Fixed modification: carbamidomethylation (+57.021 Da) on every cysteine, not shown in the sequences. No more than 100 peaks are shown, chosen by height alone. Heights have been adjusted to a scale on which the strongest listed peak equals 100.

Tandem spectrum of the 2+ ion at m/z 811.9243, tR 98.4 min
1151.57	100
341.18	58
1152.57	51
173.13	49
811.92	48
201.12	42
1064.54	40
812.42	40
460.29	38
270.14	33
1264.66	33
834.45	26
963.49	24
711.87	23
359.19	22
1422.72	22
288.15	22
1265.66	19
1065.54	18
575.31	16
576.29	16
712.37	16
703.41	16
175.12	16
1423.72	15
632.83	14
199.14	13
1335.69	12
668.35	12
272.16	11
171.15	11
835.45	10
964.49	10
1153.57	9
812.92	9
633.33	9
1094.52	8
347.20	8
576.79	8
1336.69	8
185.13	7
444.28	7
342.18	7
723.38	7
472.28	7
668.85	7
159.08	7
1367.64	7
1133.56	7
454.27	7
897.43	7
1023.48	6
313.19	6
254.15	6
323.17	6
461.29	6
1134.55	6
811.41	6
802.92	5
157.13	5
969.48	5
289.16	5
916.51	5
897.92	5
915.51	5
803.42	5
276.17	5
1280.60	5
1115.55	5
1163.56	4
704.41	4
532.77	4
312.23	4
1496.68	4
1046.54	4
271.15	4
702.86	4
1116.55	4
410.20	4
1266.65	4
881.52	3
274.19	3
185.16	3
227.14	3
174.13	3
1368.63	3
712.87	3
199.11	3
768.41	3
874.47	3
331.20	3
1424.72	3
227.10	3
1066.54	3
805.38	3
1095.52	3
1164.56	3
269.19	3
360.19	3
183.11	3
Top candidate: SLSALSTEMKDLATR (0.99)
Modified residues: none | Calculated monoisotopic mass: 1621.8345 Da | Precursor error: -0.3 ppm | Backbone bonds with an ion: 14 of 14 | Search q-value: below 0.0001
Fragment matches:
| m/z | ion |
|---|---|
| 157.13 | int(AL-CO) |
| 159.08 | int(SA) |
| 173.13 | a2 |
| 174.13 | a2 iso1 |
| 175.12 | y1 |
| 183.11 | b2-H2O |
| 185.13 | int(AL) |
| 201.12 | b2 |
| 254.15 | int(LSA-H2O) |
| 270.14 | b3-H2O |
| 271.15 | b3-H2O iso1 |
| 272.16 | int(LSA) |
| 276.17 | y2 |
| 288.15 | b3 |
| 289.16 | b3 iso1 |
| 331.20 | a4 |
| 341.18 | b4-H2O |
| 342.18 | b4-H2O iso1 |
| 347.20 | y3 |
| 359.19 | b4 |
| 360.19 | b4 iso1 |
| 444.28 | a5 |
| 454.27 | b5-H2O |
| 460.29 | y4 |
| 461.29 | y4 iso1 |
| 472.28 | b5 |
| 532.77 | y9++ |
| 575.31 | y5 |
| 576.29 | y10++ |
| 576.79 | y10++ iso1 |
| 632.83 | y11++ |
| 633.33 | y11++ iso1 |
| 668.35 | y12++ |
| 668.85 | y12++ iso1 |
| 702.86 | y13-H2O++ |
| 703.41 | y6 |
| 704.41 | y6 iso1 |
| 711.87 | y13++ |
| 712.37 | y13++ iso1 |
| 712.87 | y13++ iso2 |
| 768.41 | y14++ |
| 802.92 | prec-H2O++ |
| 803.42 | prec-H2O++ iso1 |
| 811.92 | prec++ |
| 812.42 | prec++ iso1 |
| 812.92 | prec++ iso2 |
| 834.45 | y7 |
| 835.45 | y7 iso1 |
| 963.49 | y8 |
| 964.49 | y8 iso1 |
| 1046.54 | y9-H2O |
| 1064.54 | y9 |
| 1065.54 | y9 iso1 |
| 1066.54 | y9 iso2 |
| 1133.56 | y10-H2O |
| 1134.55 | y10-H2O iso1 |
| 1151.57 | y10 |
| 1152.57 | y10 iso1 |
| 1153.57 | y10 iso2 |
| 1163.56 | b11 |
| 1164.56 | b11 iso1 |
| 1264.66 | y11 |
| 1265.66 | y11 iso1 |
| 1266.65 | y11 iso2 |
| 1335.69 | y12 |
| 1336.69 | y12 iso1 |
| 1422.72 | y13 |
| 1423.72 | y13 iso1 |
| 1424.72 | y13 iso2 |

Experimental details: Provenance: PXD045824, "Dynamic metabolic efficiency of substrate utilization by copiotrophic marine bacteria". Species in the dataset: Alteromonas macleodii and Ruegeria pomeroyi DSS-3. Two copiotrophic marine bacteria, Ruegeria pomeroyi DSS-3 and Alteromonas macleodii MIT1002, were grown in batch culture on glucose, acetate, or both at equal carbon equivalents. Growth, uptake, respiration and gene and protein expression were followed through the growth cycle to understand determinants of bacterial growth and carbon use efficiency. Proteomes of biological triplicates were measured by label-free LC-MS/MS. Conditions of this sample: strain: DSS-3; material: cells; medium: glucose + acetate. Digestion of the proteins employed trypsin. Recorded on Orbitrap Fusion.